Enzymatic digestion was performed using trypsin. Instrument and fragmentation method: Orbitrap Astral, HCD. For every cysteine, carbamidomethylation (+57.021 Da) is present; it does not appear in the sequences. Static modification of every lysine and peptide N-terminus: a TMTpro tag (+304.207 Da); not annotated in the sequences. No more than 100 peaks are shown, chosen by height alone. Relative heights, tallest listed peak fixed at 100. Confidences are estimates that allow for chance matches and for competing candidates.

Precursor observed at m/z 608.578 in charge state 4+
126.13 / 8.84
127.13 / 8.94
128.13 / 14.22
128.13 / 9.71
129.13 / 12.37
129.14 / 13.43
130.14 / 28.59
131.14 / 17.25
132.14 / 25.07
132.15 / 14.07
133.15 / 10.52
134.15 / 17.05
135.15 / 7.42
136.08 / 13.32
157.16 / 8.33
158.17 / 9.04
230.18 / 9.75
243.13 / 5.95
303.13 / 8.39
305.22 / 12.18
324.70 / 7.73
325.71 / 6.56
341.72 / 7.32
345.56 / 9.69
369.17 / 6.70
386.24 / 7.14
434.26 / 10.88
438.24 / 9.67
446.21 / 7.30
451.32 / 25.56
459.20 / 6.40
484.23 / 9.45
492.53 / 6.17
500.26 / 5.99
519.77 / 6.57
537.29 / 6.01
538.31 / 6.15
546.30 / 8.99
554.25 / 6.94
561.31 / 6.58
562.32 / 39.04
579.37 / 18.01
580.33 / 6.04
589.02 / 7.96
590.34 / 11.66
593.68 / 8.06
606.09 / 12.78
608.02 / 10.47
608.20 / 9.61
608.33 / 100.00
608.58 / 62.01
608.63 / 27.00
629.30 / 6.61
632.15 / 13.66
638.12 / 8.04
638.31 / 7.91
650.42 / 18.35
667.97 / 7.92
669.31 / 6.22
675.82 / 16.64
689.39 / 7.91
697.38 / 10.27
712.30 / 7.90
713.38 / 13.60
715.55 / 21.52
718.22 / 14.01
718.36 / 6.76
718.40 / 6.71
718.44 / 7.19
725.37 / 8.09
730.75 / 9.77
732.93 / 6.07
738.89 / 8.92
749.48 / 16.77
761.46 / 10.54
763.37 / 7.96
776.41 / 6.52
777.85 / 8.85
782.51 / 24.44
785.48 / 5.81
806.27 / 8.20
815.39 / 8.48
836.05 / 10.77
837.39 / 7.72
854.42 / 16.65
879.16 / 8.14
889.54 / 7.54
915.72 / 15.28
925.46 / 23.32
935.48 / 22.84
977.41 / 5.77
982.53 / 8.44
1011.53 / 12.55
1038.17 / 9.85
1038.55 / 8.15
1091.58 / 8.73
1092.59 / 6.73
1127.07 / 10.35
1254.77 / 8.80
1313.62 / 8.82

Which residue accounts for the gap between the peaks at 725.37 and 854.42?
For a gap of 129.05, the match is glutamate (E), with residue mass 129.04.

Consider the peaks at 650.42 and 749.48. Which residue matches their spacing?
gap=99.06; residue=valine (V); residue mass=99.07

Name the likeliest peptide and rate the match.
EQYEALQEETR(cit)VAQK
Match confidence: 90%

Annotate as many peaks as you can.
reporter ion at 126.13 | reporter ion at 127.13 | reporter ion at 128.13 | reporter ion at 128.13 | reporter ion at 129.13 | reporter ion at 129.14 | reporter ion at 130.14 | reporter ion at 131.14 | reporter ion at 132.14 | reporter ion at 132.15 | reporter ion at 133.15 | reporter ion at 134.15 | reporter ion at 135.15 | immonium Y at 136.08 | b1 at 434.26 | y1 at 451.32 | b2 at 562.32 | y2 at 579.37 | prec++++ at 608.58 | y3 at 650.42 | y9++ at 697.38 | b3 at 725.37 | y4 at 749.48 | b4-NH3 at 837.39 | b4 at 854.42 | y5-NH3 at 889.54 | b5 at 925.46 | y13++ at 935.48 | b6 at 1038.55